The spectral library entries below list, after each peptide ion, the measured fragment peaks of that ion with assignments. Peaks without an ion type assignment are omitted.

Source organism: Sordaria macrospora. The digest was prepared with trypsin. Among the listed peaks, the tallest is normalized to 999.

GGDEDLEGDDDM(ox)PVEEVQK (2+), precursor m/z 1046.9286
(147.11,69) <y1>
(173.06,22) <int GD>
(201.12,30) <int DL-CO>
(228.13,59) <int VQ>
(229.12,60) <int DL>
(230.08,125) <b3>
(243.13,27) <int LE>
(245.08,160) <int DE>
(257.16,82) <y2-H2O>
(258.14,141) <y2-NH3>
(275.17,152) <y2>
(302.10,34) <int GDE>
(326.17,39) <int PVE>
(331.12,17) <a4>
(340.15,61) <int EDL-H2O>
(341.11,156) <b4-H2O>
(342.09,19) <int DED-H2O>
(358.16,67) <int EDL>
(359.12,85) <b4>
(360.10,122) <int DED>
(374.24,194) <y3>
(417.12,52) <int GDED>
(455.21,99) <int PVEE>
(456.13,227) <b5-H2O>
(474.15,179) <b5>
(485.27,55) <y4-H2O>
(503.28,285) <y4>
(554.28,66) <int PVEEV>
(559.24,84) <a6>
(569.22,97) <b6-H2O>
(587.23,185) <b6>
(614.31,38) <y5-H2O>
(632.33,368) <y5>
(682.34,36) <int PVEEVQ>
(688.28,26) <a7>
(698.26,78) <b7-H2O>
(716.27,171) <b7>
(731.39,36) <y6>
(810.43,34) <y7-H2O>
(828.44,849) <y7>
(975.48,169) <y8>
(1026.50,77) <y9-CH4SO>
(1090.51,122) <y9>
(1205.54,163) <y10>
(1256.56,75) <y11-CH4SO>
(1265.41,47) <b12>
(1313.58,641) <y12-CH4SO>
(1377.58,999) <y12>
(1442.63,255) <y13-CH4SO>
(1488.60,137) <y13-H2O>
(1506.63,364) <y13>
(1555.72,111) <y14-CH4SO>
Probability: 99%

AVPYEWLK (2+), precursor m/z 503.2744
(72.08,301) <immonium V>
(84.08,58) <immonium K-NH3>
(86.10,54) <immonium L/I>
(129.10,120) <y1-H2O>
(130.09,101) <y1-NH3>
(136.08,33) <immonium Y>
(143.12,999) <a2>
(147.11,224) <y1>
(159.09,44) <immonium W>
(171.11,282) <b2>
(233.13,315) <int PY-CO>
(260.20,84) <y2>
(261.12,159) <int PY>
(272.18,32) <int WL-CO>
(293.11,37) <int YE>
(300.17,16) <int WL>
(316.13,61) <int EW>
(390.17,314) <int PYE>
(418.22,455) <y6(2+)>
(429.21,14) <int EWL>
(446.27,195) <y3>
(479.19,96) <int YEW>
(557.31,60) <y4-H2O>
(575.32,286) <y4>
(576.25,269) <int PYEW>
(592.28,26) <int YEWL>
(689.33,100) <int PYEWL>
(738.38,563) <y5>
(835.43,373) <y6>
Probability: 99%

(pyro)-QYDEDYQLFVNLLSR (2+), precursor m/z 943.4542
(136.08,66) <immonium Y>
(175.12,46) <y1>
(245.08,328) <int DE>
(247.11,43) <a2>
(262.15,270) <y2>
(275.10,80) <b2>
(342.09,110) <int DED-H2O>
(360.10,290) <int DED>
(375.24,129) <y3>
(390.13,228) <b3>
(488.31,69) <y4>
(519.17,88) <b4>
(602.36,427) <y5>
(616.19,56) <b5-H2O>
(634.20,621) <b5>
(701.43,394) <y6>
(848.50,999) <y7>
(961.59,643) <y8>
(1038.41,111) <b8>
(1089.65,248) <y9>
Probability: 99%

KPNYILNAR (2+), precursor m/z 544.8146
(84.08,834) <immonium K-NH3>
(86.10,67) <immonium L/I>
(101.11,87) <a1>
(136.08,27) <immonium Y>
(158.09,18) <y1-NH3>
(175.12,90) <y1>
(184.11,27) <int PN-CO>
(208.14,45) <b2-H2O>
(209.13,45) <b2-NH3>
(212.10,156) <int PN>
(226.15,122) <b2>
(229.13,22) <y2-NH3>
(246.16,23) <y2>
(250.12,15) <int NY-CO>
(278.11,11) <int NY>
(322.19,71) <b3-H2O>
(323.17,36) <b3-NH3>
(340.20,16) <b3>
(343.17,26) <y3-NH3>
(360.20,69) <y3>
(375.17,101) <int PNY>
(391.20,11) <int NYI>
(456.26,20) <y4-NH3>
(472.26,17) <y8-NH3(2+)>
(473.28,265) <y4>
(480.77,154) <y8(2+)>
(486.24,22) <b4-NH3>
(488.25,28) <int PNYI>
(503.26,22) <b4>
(536.30,44) <precursor-NH3(2+)>
(586.37,263) <y5>
(616.34,35) <b5>
(749.43,413) <y6>
(846.45,99) <y7-NH3>
(863.47,480) <y7>
(943.50,39) <y8-NH3>
(960.53,999) <y8>
Probability: 99%

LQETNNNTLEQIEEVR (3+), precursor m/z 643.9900
(158.09,11) <y1-NH3>
(175.12,146) <y1>
(187.14,22) <int TL-CO>
(197.13,37) <int TL-H2O>
(214.15,34) <a2>
(215.14,43) <int TL>
(216.10,21) <int TN>
(225.12,82) <b2-NH3>
(229.09,23) <int NN>
(240.10,58) <int QE-H2O>
(241.08,17) <int EE-H2O>
(242.15,238) <b2>
(243.13,50) <int LE>
(257.16,13) <y2-NH3>
(258.11,55) <int QE>
(259.09,16) <int EE>
(274.19,221) <y2>
(353.18,33) <b3-H2O>
(354.17,11) <b3-NH3>
(359.15,10) <int QET>
(371.19,79) <b3>
(378.20,37) <y6-H2O(2+)>
(403.23,161) <y3>
(444.19,25) <int TNNN>
(454.23,23) <b4-H2O>
(455.21,17) <b4-NH3>
(472.24,31) <b4>
(514.26,40) <y4-H2O>
(532.27,522) <y4>
(586.28,20) <b5>
(683.29,46) <b6-NH3>
(700.32,70) <b6>
(755.41,109) <y6-H2O>
(756.39,127) <y6-NH3>
(773.42,464) <y6>
(797.35,53) <b7-NH3>
(814.37,35) <b7>
(884.45,143) <y7-H2O>
(885.44,27) <y7-NH3>
(897.41,224) <b8-H2O>
(898.39,75) <b8-NH3>
(902.46,999) <y7>
(915.42,61) <b8>
(1011.47,18) <b9-NH3>
(1015.54,395) <y8>
(1098.58,29) <y9-H2O>
Probability: 99%